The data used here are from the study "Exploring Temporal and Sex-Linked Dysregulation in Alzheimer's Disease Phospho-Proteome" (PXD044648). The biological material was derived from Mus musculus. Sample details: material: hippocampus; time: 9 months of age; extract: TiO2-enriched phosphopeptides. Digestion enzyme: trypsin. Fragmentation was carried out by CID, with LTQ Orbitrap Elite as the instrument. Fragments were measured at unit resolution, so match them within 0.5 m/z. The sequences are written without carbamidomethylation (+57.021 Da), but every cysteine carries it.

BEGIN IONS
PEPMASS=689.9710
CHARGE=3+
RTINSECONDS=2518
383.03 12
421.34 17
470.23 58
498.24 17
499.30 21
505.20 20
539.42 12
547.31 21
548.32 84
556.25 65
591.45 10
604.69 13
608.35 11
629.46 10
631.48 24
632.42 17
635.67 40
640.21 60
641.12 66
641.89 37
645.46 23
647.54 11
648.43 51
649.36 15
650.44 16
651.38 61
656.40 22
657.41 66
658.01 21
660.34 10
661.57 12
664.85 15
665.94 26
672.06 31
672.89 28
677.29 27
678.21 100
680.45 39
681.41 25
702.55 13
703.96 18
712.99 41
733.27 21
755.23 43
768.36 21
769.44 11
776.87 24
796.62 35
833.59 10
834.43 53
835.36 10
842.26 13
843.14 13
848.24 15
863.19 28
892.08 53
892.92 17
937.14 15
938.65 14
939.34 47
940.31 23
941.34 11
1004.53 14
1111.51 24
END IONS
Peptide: EGVDDQESLRPSNQQAS[+79.9663]K
Reliability: about even, 55%
Next best: EGVDDQESLRPS[+79.9663]NQQASK, about even, 40%
Same sequence; the site is what is uncertain.
Annotation, assuming the first: b4-H2O (383.03), y8++ (470.23), y9++ (548.32), y10++ or b11-H2O++ (604.69), y5 (641.12), y11++ (648.43), y12++ (712.99), y6 (755.23), y13++ (776.87), y14++ (834.43), y15++ (892.08), y8 (939.34), y8 M+1 (940.31)